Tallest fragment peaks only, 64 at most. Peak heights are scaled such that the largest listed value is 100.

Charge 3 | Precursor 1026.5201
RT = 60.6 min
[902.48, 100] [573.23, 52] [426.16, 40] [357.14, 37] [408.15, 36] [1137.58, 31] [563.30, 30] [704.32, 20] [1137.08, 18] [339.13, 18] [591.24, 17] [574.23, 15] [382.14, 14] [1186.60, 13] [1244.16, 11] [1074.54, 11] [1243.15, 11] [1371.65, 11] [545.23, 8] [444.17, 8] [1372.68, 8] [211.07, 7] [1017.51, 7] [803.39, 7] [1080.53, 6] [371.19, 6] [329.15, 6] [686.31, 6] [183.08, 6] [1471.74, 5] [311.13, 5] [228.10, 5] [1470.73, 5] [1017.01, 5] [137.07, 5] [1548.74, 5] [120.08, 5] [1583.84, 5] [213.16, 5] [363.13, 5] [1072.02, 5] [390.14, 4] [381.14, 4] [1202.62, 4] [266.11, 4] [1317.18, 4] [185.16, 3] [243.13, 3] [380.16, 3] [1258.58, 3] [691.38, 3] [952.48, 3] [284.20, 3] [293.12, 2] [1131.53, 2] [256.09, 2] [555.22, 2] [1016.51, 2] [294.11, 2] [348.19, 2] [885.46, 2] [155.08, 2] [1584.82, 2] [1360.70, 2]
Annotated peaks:
y5 563.30
y6 691.38
y8 902.48
y9 1017.51
y10 1074.54
y11 1202.62
y18++ 1016.51
y19++ 1080.53
y21++ 1186.60
y22++ 1243.15
b20++ 1137.08
y8-NH3 885.46
y19-NH3++ 1072.02
int. SFL 348.19
int. LQE 371.19
immonium F 120.08
y18++ isotope 1017.01
b20++ isotope 1137.58
Hits:
#1 (ac)-QSTSFLVLQEILESEEKGDPNKPSGFR	0.90
Mods: acetylation on the N-terminus; Molecular formula: C135H213N35O47; Error: +1.0 ppm; Matched intensity: 38%; Backbone bonds with an ion: 11 of 26; Protein: PDZ and LIM domain protein 1 (PDLIM1, O00151); Species: Homo sapiens

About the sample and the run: organism=Homo sapiens. The protease used was trypsin. Dissociation method: HCD.